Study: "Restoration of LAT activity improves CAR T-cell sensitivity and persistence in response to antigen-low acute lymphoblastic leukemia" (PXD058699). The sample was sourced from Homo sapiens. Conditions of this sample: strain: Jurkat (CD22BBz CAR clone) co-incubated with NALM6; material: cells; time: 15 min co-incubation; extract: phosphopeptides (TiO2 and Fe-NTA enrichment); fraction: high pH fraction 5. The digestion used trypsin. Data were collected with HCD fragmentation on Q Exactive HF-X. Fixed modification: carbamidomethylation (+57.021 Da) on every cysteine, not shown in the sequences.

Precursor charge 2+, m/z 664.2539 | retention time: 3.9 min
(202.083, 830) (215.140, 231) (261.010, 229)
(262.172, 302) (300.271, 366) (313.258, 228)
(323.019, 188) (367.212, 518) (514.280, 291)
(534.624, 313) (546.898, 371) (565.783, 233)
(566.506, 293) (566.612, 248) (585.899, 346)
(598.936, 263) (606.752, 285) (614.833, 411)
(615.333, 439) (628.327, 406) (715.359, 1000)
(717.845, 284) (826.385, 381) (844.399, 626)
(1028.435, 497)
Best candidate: SNS[Phospho]DESNFSEK[Label:2H(4)] 98%
Mods: phosphorylation on S3 and a SILAC label on K11
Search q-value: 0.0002
Observed mass: 1326.493 Da
Order taken from the database: S1-N2, S3-D4, S9-K11
Peak identities:
367.212  y3
514.280  y4
628.327  y5
715.359  y6
844.399  y7
202.083  b2
262.172  y2-H2O
826.385  y7-H2O
1028.435  y9-H3PO4